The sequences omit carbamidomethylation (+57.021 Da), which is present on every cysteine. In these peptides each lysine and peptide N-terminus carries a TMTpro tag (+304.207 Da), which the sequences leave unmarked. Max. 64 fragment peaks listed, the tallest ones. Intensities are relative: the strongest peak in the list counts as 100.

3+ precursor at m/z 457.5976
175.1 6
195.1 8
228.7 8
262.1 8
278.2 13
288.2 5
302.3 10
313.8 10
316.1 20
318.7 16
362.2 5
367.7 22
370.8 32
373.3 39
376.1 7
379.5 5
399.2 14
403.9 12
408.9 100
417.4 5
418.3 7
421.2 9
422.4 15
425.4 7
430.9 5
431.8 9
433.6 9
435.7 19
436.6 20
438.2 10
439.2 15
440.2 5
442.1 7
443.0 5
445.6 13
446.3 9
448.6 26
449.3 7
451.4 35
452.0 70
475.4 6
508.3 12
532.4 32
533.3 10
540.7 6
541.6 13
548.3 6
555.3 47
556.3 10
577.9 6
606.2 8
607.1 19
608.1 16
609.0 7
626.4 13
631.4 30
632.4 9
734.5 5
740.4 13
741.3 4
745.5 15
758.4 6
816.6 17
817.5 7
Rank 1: LGGVNAVGHSR
Match confidence: 0.99
Alternatives: -
Modifications: only the fixed ones
Elemental formula: C52[13C]7H100N18[15N]2O17
Theoretical neutral mass: 1369.7751 Da
Precursor mass error: -3.0 ppm
Source protein: Kinesin-like protein KIF7 (KIF7, Q2M1P5)
Neutral mass: 1369.771 Da
Identified fragments:
175.1	y1
262.1	y2
399.2	y3
228.7	y4++
278.2	y5++
626.4	y6
313.8	y6++
740.4	y7
370.8	y7++
418.3	b1
475.4	b2
532.4	b3
631.4	b4
745.5	b5
373.3	b5++
816.6	b6
408.9	b6++
438.2	y4-H2O
439.2	y4-NH3
555.3	y5 or b9++
452.0	p-H2O+++
440.2	y4-NH3 isotope
533.3	b3 isotope
632.4	b4 isotope
741.3	y7 isotope
817.5	b6 isotope

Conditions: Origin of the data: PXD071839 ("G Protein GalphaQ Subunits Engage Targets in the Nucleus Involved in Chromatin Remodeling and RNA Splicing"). Sample organism: Homo sapiens. Sample details: strain: HEK293A; material: cells; extract: streptavidin pulldown of biotinylated proteins; multiplexed conditions: Galphaq(Q209L)-TurboID, Galphaq(wild type)-TurboID, TurboID-CaaX control. Protease for the digest: trypsin. Fragment spectra were generated by CID and measured on Orbitrap Fusion. Fragment tolerance: 0.5 m/z.